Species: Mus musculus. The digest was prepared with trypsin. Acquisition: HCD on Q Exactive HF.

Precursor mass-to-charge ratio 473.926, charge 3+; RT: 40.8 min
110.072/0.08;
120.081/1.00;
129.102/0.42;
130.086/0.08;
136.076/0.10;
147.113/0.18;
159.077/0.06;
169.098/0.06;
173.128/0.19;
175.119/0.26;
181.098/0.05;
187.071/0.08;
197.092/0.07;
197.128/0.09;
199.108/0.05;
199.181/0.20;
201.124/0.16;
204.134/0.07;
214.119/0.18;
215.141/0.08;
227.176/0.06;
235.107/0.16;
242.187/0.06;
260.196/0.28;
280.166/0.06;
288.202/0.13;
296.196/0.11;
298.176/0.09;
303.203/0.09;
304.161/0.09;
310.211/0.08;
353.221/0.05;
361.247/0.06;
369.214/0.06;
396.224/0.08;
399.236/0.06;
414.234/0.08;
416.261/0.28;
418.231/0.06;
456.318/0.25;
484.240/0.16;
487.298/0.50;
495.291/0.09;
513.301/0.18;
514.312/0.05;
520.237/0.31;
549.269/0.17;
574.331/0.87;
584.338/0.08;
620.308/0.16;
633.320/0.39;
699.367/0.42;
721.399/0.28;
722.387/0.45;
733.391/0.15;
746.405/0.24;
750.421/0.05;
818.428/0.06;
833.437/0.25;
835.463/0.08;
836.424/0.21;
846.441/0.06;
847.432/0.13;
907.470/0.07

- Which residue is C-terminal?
  The residue is arginine (R).

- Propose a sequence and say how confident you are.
  KSPTVADFSAQIR
Confidence: 99%

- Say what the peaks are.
  y1 +R at 175.119; y2 +I at 288.202; y3 +Q at 416.261; y4 +A at 487.298; y5 +S at 574.331; y6 +F at 721.399; y7 +D at 836.424; y8 +A at 907.470; b4 at 414.234; b5 +V at 513.301; b6 +A at 584.338; b7 +D at 699.367; b8 +F at 846.441; y3-NH3 at 399.236; b2-NH3 at 199.108; b4-H2O at 396.224; b5-H2O at 495.291; internal-SA at 159.077; internal-TV-CO at 173.128; internal-AD at 187.071; internal-TV at 201.124; internal-FS at 235.107; internal-PTV-H2O at 280.166; internal-PTV at 298.176; internal-PTVA at 369.214; internal-PTVAD at 484.240; F immonium at 120.081
Probably mixed in: VNLAMDVGK, 2+, precursor 473.75. Ions: y1 at 147.113; y2 at 204.134; b2 at 214.119; y3 at 303.203; y4 at 418.231; y5 at 549.269; y6 at 620.308; y7 at 733.391; y8 at 847.432